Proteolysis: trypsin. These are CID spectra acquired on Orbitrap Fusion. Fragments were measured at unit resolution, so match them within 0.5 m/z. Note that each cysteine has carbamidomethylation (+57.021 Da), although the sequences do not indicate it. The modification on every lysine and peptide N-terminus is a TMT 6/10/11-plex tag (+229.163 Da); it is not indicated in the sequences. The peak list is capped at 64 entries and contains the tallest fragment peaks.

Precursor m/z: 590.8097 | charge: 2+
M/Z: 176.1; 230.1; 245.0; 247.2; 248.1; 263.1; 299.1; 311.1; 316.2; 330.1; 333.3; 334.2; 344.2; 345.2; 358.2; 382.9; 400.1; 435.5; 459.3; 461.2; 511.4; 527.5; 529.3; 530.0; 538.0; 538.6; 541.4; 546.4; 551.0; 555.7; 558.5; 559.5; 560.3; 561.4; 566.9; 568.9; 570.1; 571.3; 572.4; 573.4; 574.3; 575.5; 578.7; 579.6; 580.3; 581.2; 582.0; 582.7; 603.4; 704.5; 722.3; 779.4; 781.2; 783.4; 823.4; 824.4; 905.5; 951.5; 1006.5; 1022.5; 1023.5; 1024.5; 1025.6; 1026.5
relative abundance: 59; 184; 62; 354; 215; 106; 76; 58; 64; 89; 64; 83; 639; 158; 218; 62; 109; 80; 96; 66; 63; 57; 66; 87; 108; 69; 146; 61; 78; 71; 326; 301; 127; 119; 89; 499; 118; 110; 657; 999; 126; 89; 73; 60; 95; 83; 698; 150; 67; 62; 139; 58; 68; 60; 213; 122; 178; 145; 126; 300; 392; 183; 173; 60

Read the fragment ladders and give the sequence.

The uncharged mass of the precursor at m/z 590.8097 (2+) is 1179.605 Da.

From a start of one proton (1.007), the b ions read from the N-terminal end:
b1 358.2: +357.2 = Q with the terminal +229.16
b2 459.3: +101.1 = T
b3 546.4: +87.1 = S
b4 603.4: +57.0 = G
b5 704.5: +101.1 = T
b7 905.5: +201.0 = a gap consistent with N + S
b8 1006.5: +101.0 = T
Final b -> MH+ less water: 156.1 = R

Result: QTSGT[gap 201.0]TR, incomplete where a mass is shown.

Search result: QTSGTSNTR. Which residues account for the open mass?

- SN: calculated 201.075, observed 201.0
The whole peptide comes to 1179.605 Da, against 1179.605 measured.

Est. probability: 99%
Fragment ions:
m/z 722.3: y7
m/z 823.4: y8
m/z 358.2: b1
m/z 459.3: b2
m/z 546.4: b3
m/z 603.4: b4
m/z 704.5: b5
m/z 905.5: b7
m/z 1006.5: b8
m/z 529.3: b3-NH3
m/z 582.0: precursor-H2O++
m/z 824.4: y8 isotope